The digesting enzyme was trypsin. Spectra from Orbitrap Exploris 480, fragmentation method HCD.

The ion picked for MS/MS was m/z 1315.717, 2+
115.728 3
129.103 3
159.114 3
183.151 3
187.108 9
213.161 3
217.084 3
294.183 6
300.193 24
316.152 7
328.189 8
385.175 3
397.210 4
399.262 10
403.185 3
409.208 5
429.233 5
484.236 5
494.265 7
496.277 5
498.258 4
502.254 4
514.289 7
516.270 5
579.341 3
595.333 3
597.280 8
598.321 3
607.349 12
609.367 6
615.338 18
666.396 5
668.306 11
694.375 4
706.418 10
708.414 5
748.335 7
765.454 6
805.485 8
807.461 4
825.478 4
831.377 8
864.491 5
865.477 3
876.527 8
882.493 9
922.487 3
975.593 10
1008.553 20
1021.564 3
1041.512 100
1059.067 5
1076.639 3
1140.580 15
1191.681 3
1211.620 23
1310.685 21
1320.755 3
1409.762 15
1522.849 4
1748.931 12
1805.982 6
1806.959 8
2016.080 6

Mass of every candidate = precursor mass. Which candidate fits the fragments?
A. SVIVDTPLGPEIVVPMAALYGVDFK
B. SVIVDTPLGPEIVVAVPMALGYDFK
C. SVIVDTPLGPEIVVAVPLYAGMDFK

Result: C, SVIVDTPLGPEIVVAVPLYAGMDFK.

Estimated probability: 0.99
Explained peaks: 129.103 y1-18 | 159.114 a2 | 187.108 b2 | 213.161 VI internal | 217.084 DT internal | 294.183 y2 | 300.193 b3 | 316.152 VDT internal | 328.189 IVD internal | 397.210 LGPE internal | 399.262 b4 | 409.208 y3 | 429.233 IVDT internal | 494.265 PLGPE internal | 496.277 b5-18 | 514.289 b5 | 597.280 y5 | 607.349 PLGPEI internal | 609.367 PEIVVA internal | 615.338 b6 | 668.306 y6 | 694.375 b7-18 | 807.461 b8-18 | 825.478 b8 | 831.377 y7 | 864.491 b9-18 | 882.493 b9 | 1008.553 y19^2 | 1041.512 y9 | 1059.067 y20^2 | 1140.580 y10 | 1211.620 y11 | 1310.685 y12 | 1320.755 b13 | 1409.762 y13 | 1522.849 y14 | 1748.931 y16 | 1805.982 y17 | 2016.080 y19